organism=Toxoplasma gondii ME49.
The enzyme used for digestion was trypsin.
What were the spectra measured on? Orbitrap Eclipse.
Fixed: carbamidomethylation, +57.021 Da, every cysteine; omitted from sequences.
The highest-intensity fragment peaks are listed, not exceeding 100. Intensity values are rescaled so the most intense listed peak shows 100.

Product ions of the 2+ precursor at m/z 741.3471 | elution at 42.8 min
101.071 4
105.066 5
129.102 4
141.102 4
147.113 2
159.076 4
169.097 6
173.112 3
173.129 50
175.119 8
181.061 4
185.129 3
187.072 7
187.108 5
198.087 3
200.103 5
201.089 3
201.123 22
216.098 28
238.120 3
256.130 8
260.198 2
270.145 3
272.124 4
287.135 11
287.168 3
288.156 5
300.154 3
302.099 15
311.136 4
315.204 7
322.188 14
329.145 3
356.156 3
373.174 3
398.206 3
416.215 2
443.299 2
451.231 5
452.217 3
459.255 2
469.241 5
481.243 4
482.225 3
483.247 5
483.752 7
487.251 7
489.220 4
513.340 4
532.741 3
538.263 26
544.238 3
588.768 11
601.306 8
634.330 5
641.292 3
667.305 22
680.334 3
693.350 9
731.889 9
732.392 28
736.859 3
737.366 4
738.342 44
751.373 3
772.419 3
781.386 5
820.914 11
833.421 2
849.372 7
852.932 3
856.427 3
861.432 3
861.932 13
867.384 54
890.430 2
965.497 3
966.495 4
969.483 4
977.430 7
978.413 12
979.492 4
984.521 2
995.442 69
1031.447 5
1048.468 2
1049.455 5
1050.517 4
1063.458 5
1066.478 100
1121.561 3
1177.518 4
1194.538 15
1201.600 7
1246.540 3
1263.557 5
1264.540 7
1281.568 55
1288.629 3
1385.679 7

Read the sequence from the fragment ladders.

The precursor is at m/z 741.3471, its charge is 2+, and its neutral mass is 1480.680 Da.

Here is the y series, read from the C-terminus and starting from water plus a proton (19.018):
y1 175.119: +156.101 = R
y2 322.188: +147.069 = F
y3 451.231: +129.043 = E
y4 538.263: +87.032 = S
y5 667.305: +129.042 = E
y6 738.342: +71.037 = A
y7 867.384: +129.042 = E
y8 995.442: +128.058 = Q
y9 1066.478: +71.036 = A
y10 1194.538: +128.060 = Q
y11 1281.568: +87.030 = S
From the last y ion up to MH+: 200.12 = a gap that may be L/I + S, or T + V (this step gives no order)

b series, read from the N-terminus, beginning at a proton (1.007):
b2 201.123: +200.116 = a gap that may be L/I + S, or T + V (this step gives no order)
b3 288.156: +87.033 = S
b4 416.215: +128.059 = Q
b5 487.251: +71.036 = A

Combined: [gap 200.116]SQAQEAESEFR. These steps give only the mass of each gap.

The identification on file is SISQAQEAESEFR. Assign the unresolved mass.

200.116 Da is SI, whose residues add up to 200.116.
Calculated mass 1480.679 Da; observed 1480.680 Da.

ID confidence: secure
Fragment ions: 175.119 [y1] | 322.188 [y2] | 451.231 [y3] | 538.263 [y4] | 667.305 [y5] | 738.342 [y6] | 867.384 [y7] | 995.442 [y8] | 1066.478 [y9] | 1194.538 [y10] | 1281.568 [y11] | 641.292 [y11^2] | 201.123 [b2] | 288.156 [b3] | 416.215 [b4] | 487.251 [b5] | 849.372 [y7-H2O] | 977.430 [y8-H2O] | 978.413 [y8-NH3] | 489.220 [y8-H2O^2] | 1048.468 [y9-H2O] | 1049.455 [y9-NH3] | 1177.518 [y10-NH3] | 588.768 [y10-H2O^2] | 1263.557 [y11-H2O] | 1264.540 [y11-NH3] | 270.145 [b3-H2O] | 398.206 [b4-H2O] | 469.241 [b5-H2O] | 173.129 [a2] | 459.255 [a5] | 198.087 [internal SQ-H2O] | 200.103 [internal QA] | 201.089 [internal EA] | 216.098 [internal SQ] | 287.135 [internal SQA] | 311.136 [internal AQE-H2O] | 329.145 [internal AQE] | 101.071 [immonium Q]
Likely also present: LADPPAGAGASAAAEAPASPSPASSSAEEKPAK, charge 4, m/z 741.12; its peaks: 147.113 [y1] | 185.129 [b2] | 300.154 [b3] | 315.204 [y3] | 443.299 [y4] | 772.419 [y7] | 1050.517 [b13] | 1121.561 [b14] | 1201.600 [y12]